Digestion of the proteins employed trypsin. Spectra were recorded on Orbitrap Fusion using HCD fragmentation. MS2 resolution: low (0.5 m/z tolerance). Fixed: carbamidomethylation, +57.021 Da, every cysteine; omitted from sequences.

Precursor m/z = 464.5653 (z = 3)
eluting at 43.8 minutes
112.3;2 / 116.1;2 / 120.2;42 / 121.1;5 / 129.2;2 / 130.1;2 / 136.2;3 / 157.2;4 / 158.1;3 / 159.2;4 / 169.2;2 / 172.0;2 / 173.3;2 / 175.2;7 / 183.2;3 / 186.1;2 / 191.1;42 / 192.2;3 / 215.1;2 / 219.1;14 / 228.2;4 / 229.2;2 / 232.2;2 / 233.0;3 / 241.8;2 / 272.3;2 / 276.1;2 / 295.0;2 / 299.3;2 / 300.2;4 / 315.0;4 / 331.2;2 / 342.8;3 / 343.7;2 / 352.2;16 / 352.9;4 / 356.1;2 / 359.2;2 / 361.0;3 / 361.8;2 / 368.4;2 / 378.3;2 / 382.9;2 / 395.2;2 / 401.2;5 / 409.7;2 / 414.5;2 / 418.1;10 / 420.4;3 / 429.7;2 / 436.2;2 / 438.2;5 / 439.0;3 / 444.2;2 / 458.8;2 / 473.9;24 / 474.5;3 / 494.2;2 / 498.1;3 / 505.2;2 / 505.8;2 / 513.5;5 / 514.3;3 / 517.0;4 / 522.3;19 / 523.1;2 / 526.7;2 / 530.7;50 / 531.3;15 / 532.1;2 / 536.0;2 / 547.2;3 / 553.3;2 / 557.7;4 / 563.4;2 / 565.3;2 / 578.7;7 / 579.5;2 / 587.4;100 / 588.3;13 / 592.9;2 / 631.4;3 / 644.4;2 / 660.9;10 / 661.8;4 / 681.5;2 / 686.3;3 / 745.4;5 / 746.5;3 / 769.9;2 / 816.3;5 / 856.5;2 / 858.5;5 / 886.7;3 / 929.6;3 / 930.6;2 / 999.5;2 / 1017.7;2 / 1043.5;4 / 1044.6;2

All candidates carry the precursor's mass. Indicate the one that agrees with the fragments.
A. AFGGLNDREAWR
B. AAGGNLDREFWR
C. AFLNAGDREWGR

C, AFLNAGDREWGR.

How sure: 99%
Ion assignments: 587.4 -> y10^2 | 530.7 -> y9^2 | 120.2 -> Imm-F | 191.1 -> a2 | 473.9 -> y8^2 | 352.2 -> y5^2 | 219.1 -> b2 | 418.1 -> y3 | 660.9 -> y11^2 | 175.2 -> y1 | 438.2 -> y7^2 | 159.2 -> Imm-W | 547.2 -> y4 | 409.7 -> y6^2 | 232.2 -> y2